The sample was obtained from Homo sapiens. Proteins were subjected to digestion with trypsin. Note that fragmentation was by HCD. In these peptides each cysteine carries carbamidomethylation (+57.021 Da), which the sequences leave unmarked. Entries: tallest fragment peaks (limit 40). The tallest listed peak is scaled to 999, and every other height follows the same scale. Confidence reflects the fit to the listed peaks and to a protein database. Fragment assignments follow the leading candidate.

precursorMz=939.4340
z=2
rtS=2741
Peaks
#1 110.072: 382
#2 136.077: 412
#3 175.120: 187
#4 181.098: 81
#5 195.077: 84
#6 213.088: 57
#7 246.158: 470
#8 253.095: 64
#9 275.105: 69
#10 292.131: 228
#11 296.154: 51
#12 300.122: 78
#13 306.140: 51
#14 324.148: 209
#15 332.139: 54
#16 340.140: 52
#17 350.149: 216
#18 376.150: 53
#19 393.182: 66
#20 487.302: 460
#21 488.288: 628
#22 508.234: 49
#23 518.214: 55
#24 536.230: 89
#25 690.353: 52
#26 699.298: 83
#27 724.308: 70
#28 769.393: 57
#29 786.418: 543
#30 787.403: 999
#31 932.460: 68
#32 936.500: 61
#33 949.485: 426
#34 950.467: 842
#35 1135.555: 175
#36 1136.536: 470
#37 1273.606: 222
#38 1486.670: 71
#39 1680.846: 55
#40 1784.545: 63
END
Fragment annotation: y1 (175.12), y2 (246.16), y4 (488.29), y6 (690.35), y7 (787.40), y8 (950.47), y9 (1136.54), y10 (1273.61), b2 (292.13), b3 (393.18), y7-H2O (769.39), y8-H2O (932.46), b2-NH3 (275.11), b3-NH3 (376.15), b6-H2O (724.31), int(PD) (213.09), int(DH) (253.10), int(HW-CO) (296.15), int(PSD) (300.12), int(HW) (324.15), int(PDH) (350.15), int(PDHW) (536.23), int(PDHWY) (699.30), H immonium (110.07), Y immonium (136.08)
ID: YQTPDHWYPSDLQ[Deamidated]AR
Certainty: secure
Modified residues: deamidation on Q13; Chemical formula: C85H116N22O27; Calculated mass: 1876.8380 Da; Mass error: +8.2 ppm; Intensity explained: 73%; Bond coverage: 10 of 14; Observed mass: 1876.853 Da; Order not fixed by the main ion series: Y1-Q2, P4-D5, S10-D11, L12-Q13